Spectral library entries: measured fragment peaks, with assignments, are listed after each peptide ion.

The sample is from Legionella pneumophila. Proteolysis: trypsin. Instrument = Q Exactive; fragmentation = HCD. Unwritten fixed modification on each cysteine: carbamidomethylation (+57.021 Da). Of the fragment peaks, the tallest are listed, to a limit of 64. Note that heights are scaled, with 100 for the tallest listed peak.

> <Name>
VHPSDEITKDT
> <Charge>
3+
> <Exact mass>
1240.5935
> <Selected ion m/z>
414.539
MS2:
102.06(32.4) = y(1)-H2O
110.07(19.8) = H immonium
120.07(6.8) = y(1)
129.10(100.0)
130.05(12.0)
136.08(7.4)
147.11(5.7)
155.08(4.8)
166.06(29.5)
169.10(4.4)
175.12(4.1)
185.09(6.5) = PS internal
185.13(6.5)
187.14(16.6) = IT-CO internal
197.13(9.3) = IT-H2O internal
199.11(5.5)
209.14(12.4) = a(2)
212.14(13.0) = TK-H2O internal
212.22(18.5)
212.23(11.3)
212.23(6.5)
212.24(4.3)
212.24(3.9)
213.12(3.6)
215.14(6.3) = IT internal
217.08(4.9) = y(2)-H2O
220.11(28.3)
226.12(8.8)
230.15(62.3) = TK internal
235.09(4.8) = y(2)
237.14(97.4) = b(2)
244.13(9.4) = KD internal
245.08(5.2) = DE internal
254.15(4.4)
272.12(5.2)
289.16(5.2) = y(5)(2+)
300.12(15.9) = PSD internal
302.36(5.1)
302.37(14.2)
327.17(5.2)
345.18(33.2) = y(3)-H2O
363.19(26.9) = y(3)
383.16(3.7)
387.22(4.1)
401.17(12.3)
411.15(4.0)
421.22(4.8) = b(4)
429.16(58.3) = PSDE internal
437.18(4.0) = HPSD internal
446.23(12.5) = y(4)-H2O
458.26(7.4) = ITKD internal
464.24(87.3) = y(4)
478.23(5.1)
496.24(6.9)
518.24(4.0) = b(5)-H2O
536.25(29.1) = b(5)
559.31(3.8) = y(5)-H2O
566.22(4.2)
569.29(3.6)
577.32(15.9) = y(5)
617.34(5.3)
637.30(9.3) = a(6)
647.28(7.8) = b(6)-H2O
665.29(70.8) = b(6)
END
Chance of being right: 99%

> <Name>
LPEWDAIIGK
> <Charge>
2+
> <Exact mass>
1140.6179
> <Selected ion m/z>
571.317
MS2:
102.06(2.9) = E immonium
110.07(2.3)
120.08(7.8)
129.10(16.7) = y(1)-H2O
130.09(7.2) = y(1)-NH3
136.08(2.7)
147.11(14.3) = y(1)
157.13(3.1) = AI-CO internal
159.09(4.4) = W immonium
166.09(5.1)
183.15(25.0) = a(2)
185.13(2.5) = AI internal
186.12(10.9) = y(2)-H2O
187.11(3.1) = y(2)-NH3
199.11(28.5) = PE-CO internal
199.18(2.3)
201.12(2.1)
204.13(48.2) = y(2)
211.14(20.0) = b(2)
212.48(3.0)
212.49(3.7)
212.49(3.5)
212.50(3.7)
227.10(48.3) = PE internal
228.13(2.3)
244.13(2.7)
244.17(2.1)
298.12(2.3)
300.16(5.3) = DAI internal
302.36(2.0)
302.37(4.2)
317.22(31.9) = y(3)
340.19(7.3) = b(3)
373.15(6.0) = WDA internal
413.15(3.9)
413.18(9.8) = PEW internal
413.24(3.5) = DAII internal
430.30(7.1) = y(4)
458.24(3.1)
484.18(6.2)
486.23(8.2) = WDAI internal
498.27(3.3)
501.34(15.4) = y(5)
502.19(6.6) = EWDA internal
505.77(5.3) = y(9)-H2O(2+)
514.77(100.0) = y(9)(2+)
528.21(12.6) = PEWD internal
581.24(2.3)
587.28(1.9)
597.27(4.1)
599.25(16.3) = PEWDA internal
599.32(4.3)
615.28(7.7)
616.37(20.4) = y(6)
641.29(2.8) = b(5)
684.34(6.6) = a(6)
694.32(2.4) = b(6)-H2O
712.33(22.9) = b(6)
797.42(4.2) = a(7)
802.45(62.2) = y(7)
825.41(11.1) = b(7)
913.48(5.3) = y(8)-H2O
931.49(48.0) = y(8)
1028.54(21.5) = y(9)
END
Chance of being right: 99%

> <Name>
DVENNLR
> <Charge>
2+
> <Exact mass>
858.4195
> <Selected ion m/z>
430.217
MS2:
102.06(2.5) = E immonium
110.07(5.2)
112.09(3.4) = R-NH3 immonium
115.09(3.0)
116.07(2.5)
120.08(2.2)
127.09(6.4)
129.10(11.9)
136.08(3.6)
142.09(5.3)
147.11(3.4)
156.11(1.9)
157.11(2.5) = y(1)-H2O
158.09(6.4) = y(1)-NH3
169.06(2.0)
169.10(4.1)
170.08(2.2)
173.13(2.4)
175.12(27.7) = y(1)
187.11(100.0) = a(2)
201.12(2.7)
212.79(4.9)
212.79(2.1)
215.10(14.8) = b(2)
226.08(2.0) = EN-H2O internal
226.15(4.9)
244.09(1.9) = EN internal
244.17(1.7)
260.20(3.4)
271.18(4.0) = y(2)-NH3
288.20(3.8) = y(2)
297.14(2.4)
302.15(8.7)
302.36(2.4)
302.37(2.7)
329.16(6.1)
340.13(3.1)
360.03(1.7)
385.22(2.1) = y(3)-NH3
387.20(2.9)
400.22(2.5)
401.29(4.0)
402.25(3.6) = y(3)
421.23(12.1)
458.20(5.1)
458.24(1.8)
499.26(2.5) = y(4)-NH3
516.29(23.2) = y(4)
530.33(6.5)
554.26(2.2)
571.28(10.3)
617.36(6.3)
627.32(8.1) = y(5)-H2O
628.30(3.7) = y(5)-NH3
645.33(75.4) = y(5)
651.33(1.8)
656.30(1.7)
656.37(6.7)
684.37(6.0)
702.38(5.7)
730.33(1.9)
747.35(4.3)
754.38(3.5)
799.43(4.1)
END
Chance of being right: 99%

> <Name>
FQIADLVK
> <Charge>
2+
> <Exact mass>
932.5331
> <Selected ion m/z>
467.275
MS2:
101.07(1.1) = Q immonium
103.05(1.8)
120.08(100.0) = F immonium
129.10(4.4) = y(1)-H2O
130.09(5.5) = y(1)-NH3
131.05(2.2)
132.10(1.5)
136.08(1.2)
147.11(8.6) = y(1)
159.09(1.6)
165.10(34.6)
166.09(1.2)
169.09(1.2)
185.16(2.7) = LV-CO internal
186.09(1.8)
188.07(4.4)
197.13(2.0)
201.12(1.1) = DL-CO internal
205.10(3.6)
213.16(1.9) = LV internal
219.15(1.6)
229.12(1.6) = DL internal
242.08(4.4)
246.18(8.2) = y(2)
248.14(1.7) = a(2)
259.11(11.7) = b(2)-NH3
276.13(29.3) = b(2)
300.16(17.5) = IAD internal
302.36(1.6)
302.37(3.4)
359.27(7.0) = y(3)
371.23(1.3)
384.73(6.4) = y(7)-H2O(2+)
385.25(4.3)
389.22(1.3) = b(3)
399.22(7.7) = ADLV internal
411.19(5.2)
413.24(8.3) = IADL internal
474.29(4.5) = y(4)
484.31(2.0)
496.28(1.8)
512.31(2.4)
524.27(3.4)
545.33(17.2) = y(5)
658.41(43.8) = y(6)
686.42(1.8)
768.46(1.1) = y(7)-H2O
769.45(15.9) = y(7)-NH3
786.47(4.6) = y(7)
END
Chance of being right: 99%

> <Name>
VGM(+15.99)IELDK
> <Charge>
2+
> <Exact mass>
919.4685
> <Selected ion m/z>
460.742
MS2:
113.07(4.7)
120.08(4.3)
124.04(6.8)
129.10(38.3) = a(2)
130.09(12.0) = y(1)-NH3
133.06(15.4)
136.08(12.9)
147.11(26.9) = y(1)
157.10(30.7) = b(2)
159.08(6.4)
169.13(17.6)
175.12(8.9)
183.15(4.1)
185.09(7.0)
188.04(5.9)
205.06(11.3)
213.09(9.6)
213.43(7.7)
213.44(8.9)
215.14(4.3)
217.14(11.2)
229.12(4.1)
233.13(5.8)
243.13(12.2)
244.13(3.9) = y(2)-H2O
262.14(23.5) = y(2)
276.07(7.2)
278.11(7.3)
302.37(7.9)
304.13(15.1) = b(3)
318.15(6.3) = GM(+15.99)I internal
350.70(15.5) = y(6)-CH4SO(2+)
375.22(28.0) = y(3)
379.21(15.1)
382.70(4.2) = y(6)(2+)
390.17(6.4) = M(+15.99)IE internal
394.67(7.1)
403.18(4.6)
403.68(38.3)
416.26(5.8)
428.74(18.5) = parent-CH4SO(2+)
447.19(6.9) = GM(+15.99)IE internal
474.27(4.2)
482.26(3.9) = b(5)-CH4SO
486.26(10.1) = y(4)-H2O
504.27(33.5) = y(4)
531.29(15.2)
537.27(4.9)
545.31(11.1)
560.28(4.9)
593.27(9.3)
594.27(16.8)
617.35(44.1) = y(5)
644.37(23.3)
677.38(12.5)
700.39(19.2) = y(6)-CH4SO
708.30(10.3)
709.30(32.1)
757.41(78.4) = y(7)-CH4SO
764.39(23.4) = y(6)
805.35(4.1)
806.35(21.6)
808.42(4.2)
821.41(100.0) = y(7)
END
Chance of being right: 99%

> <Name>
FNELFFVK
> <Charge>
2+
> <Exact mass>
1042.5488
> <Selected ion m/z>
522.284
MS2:
103.05(2.7)
120.08(100.0) = F immonium
129.10(7.1) = y(1)-H2O
130.09(5.8) = y(1)-NH3
136.08(2.1)
147.11(14.1) = y(1)
159.08(2.1)
165.10(1.8)
171.11(3.6)
173.13(13.1)
175.09(2.0)
187.07(4.8)
188.07(2.4)
201.12(5.1)
204.13(8.8)
205.10(6.5)
212.73(2.1)
212.74(2.5)
212.75(3.3)
215.08(9.9)
217.10(12.0)
219.15(2.0)
229.12(1.8)
234.12(2.7) = a(2)
243.08(3.2)
243.13(3.1) = EL internal
244.09(3.8) = NE internal
245.09(9.6) = b(2)-NH3
246.18(8.4) = y(2)
258.11(2.6)
261.16(2.5) = LF internal
262.12(11.8) = b(2)
267.15(2.1) = FF-CO internal
273.16(2.3)
295.14(5.1) = FF internal
302.36(2.3)
314.12(5.6)
319.16(7.1)
352.17(8.0)
357.18(3.5) = NEL internal
372.19(2.4) = ELF-H2O internal
374.13(4.8) = b(3)-NH3
390.20(4.2) = ELF internal
391.16(3.8) = b(3)
393.25(10.6) = y(3)
408.23(2.8) = LFF internal
429.14(9.1)
432.24(10.8)
441.21(2.8)
459.22(6.5)
487.22(3.6) = b(4)-NH3
500.18(3.4)
501.20(2.6)
504.24(2.7) = b(4)
540.32(17.4) = y(4)
545.33(7.2)
616.37(8.3)
653.40(8.1) = y(5)
731.39(8.6)
764.43(2.1) = y(6)-H2O
782.44(13.8) = y(6)
802.43(2.9)
879.46(3.6) = y(7)-NH3
896.49(11.8) = y(7)
END
Chance of being right: 99%